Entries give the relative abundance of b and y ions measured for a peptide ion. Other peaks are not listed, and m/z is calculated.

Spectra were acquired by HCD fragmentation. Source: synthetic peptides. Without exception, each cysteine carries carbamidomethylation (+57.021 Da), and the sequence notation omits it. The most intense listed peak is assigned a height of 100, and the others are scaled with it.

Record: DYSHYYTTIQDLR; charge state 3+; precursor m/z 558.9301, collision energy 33
175.119 16 y1
266.148 3 y4++
279.098 4 b2
288.203 99 y2
322.690 5 y5++
403.230 24 y3
415.161 1 b6++
465.685 1 b7++
503.188 16 b4
531.289 100 y4
644.373 37 y5
666.252 27 b5
745.420 19 y6
829.315 18 b6
846.468 5 y7
930.363 6 b7
1009.531 2 y8
1031.411 6 b8
1172.595 3 y9

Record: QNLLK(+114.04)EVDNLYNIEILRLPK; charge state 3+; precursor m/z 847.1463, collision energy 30
147.113 4 y1
243.109 29 b2
244.166 29 y2
356.193 28 b3
357.250 9 y3
370.263 2 y6++
434.784 4 y7++
469.277 7 b4
470.267 2 b7++
491.326 7 y8++
513.351 17 y4
527.780 2 b8++
548.348 11 y9++
584.801 3 b9++
626.435 20 y5
629.880 18 y10++
641.344 2 b10++
686.422 5 y11++
711.415 4 b5
739.519 27 y6
743.443 17 y12++
779.897 2 b12++
800.956 22 y13++
850.491 32 y14++
868.561 62 y7
915.012 100 y15++
981.646 20 y8
1036.081 80 y16++
1092.623 36 y17++
1095.688 43 y9
1149.165 20 y18++
1206.187 3 y19++
1258.752 19 y10
1600.906 3 y13

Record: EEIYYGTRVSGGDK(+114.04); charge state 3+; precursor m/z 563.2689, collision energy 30
259.092 81 b2
261.156 63 y1
372.177 20 b3
376.183 24 y2
433.204 16 y3
467.241 76 y8++
490.226 19 y4
495.752 56 y9++
577.283 100 y10++
658.815 82 y11++
676.326 6 y6
715.357 20 y12++
779.878 6 y13++
856.372 11 b7
933.475 17 y8
990.496 45 y9
1153.560 26 y10

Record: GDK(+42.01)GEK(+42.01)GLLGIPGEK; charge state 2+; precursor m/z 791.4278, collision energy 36
147.113 4 y1
173.056 1 b2
276.155 4 y2
333.177 11 y3
343.161 10 b3
400.183 3 b4
430.230 100 y4
529.225 2 b5
543.314 3 y5
600.335 7 y6
699.331 2 b6
713.419 5 y7
869.436 1 b8
883.525 6 y9
1053.630 2 y10
1239.694 2 y12

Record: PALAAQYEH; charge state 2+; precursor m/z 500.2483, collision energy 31
156.077 100 y1
169.097 58 b2
282.181 22 b3
285.119 10 y2
353.218 9 b4
424.255 4 b5
448.183 16 y3
552.314 4 b6
576.241 4 y4
647.278 19 y5
715.377 3 b7
718.315 25 y6
831.400 28 y7
902.437 17 y8

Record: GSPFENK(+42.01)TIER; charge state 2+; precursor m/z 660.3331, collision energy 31
145.061 2 b2
175.119 7 y1
242.114 2 b3
304.162 6 y2
417.246 5 y3
518.293 12 y4
539.780 4 y8++
588.306 100 y9++
631.822 2 y10++
688.399 10 y5
802.442 26 y6
931.484 38 y7
1078.553 27 y8
1175.605 7 y9

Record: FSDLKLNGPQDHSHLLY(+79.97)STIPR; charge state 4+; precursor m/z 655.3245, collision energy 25
175.119 3 y1
235.108 19 b2
272.172 16 y2
350.135 9 b3
385.256 3 y3
463.219 4 b4
465.228 14 y7++
468.566 4 y11+++
486.303 4 y4
521.770 13 y8++
526.255 5 b14+++
563.950 14 b15+++
573.336 15 y5
581.945 10 y14+++
600.952 12 y15+++
601.644 16 b16+++
633.816 6 y10++
638.967 8 y16+++
676.661 11 y17+++
682.654 18 b17+++
702.345 10 y11++
719.360 21 y18+++
757.055 21 y19+++
759.859 7 y12++
788.879 15 b14++
795.397 84 y20+++
816.365 23 y6
818.441 12 b7
824.407 100 y21+++
845.421 18 b15++
872.414 4 y14++
875.462 5 b8
901.963 5 b16++
929.449 7 y7
957.947 7 y16++
1014.489 9 y17++

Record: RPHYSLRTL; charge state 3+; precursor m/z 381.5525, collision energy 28
132.102 4 y1
196.114 19 b3++
233.150 4 y2
254.161 80 b2
277.645 5 b4++
321.161 4 b5++
376.719 2 y6++
389.251 8 y3
391.220 63 b3
445.248 34 y7++
493.775 2 y8++
502.335 23 y4
554.283 2 b4
589.367 100 y5
641.315 2 b5
752.430 65 y6
986.542 2 y8

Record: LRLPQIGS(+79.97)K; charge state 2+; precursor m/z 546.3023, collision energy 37
147.113 46 y1
270.192 26 b2
304.698 13 b5++
383.277 22 b3
608.388 100 b5
721.472 49 b6
778.493 17 b7

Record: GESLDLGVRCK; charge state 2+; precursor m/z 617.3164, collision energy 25
502.214 25 b5
524.284 100 y9++
619.334 75 y5
732.419 75 y6
847.445 50 y7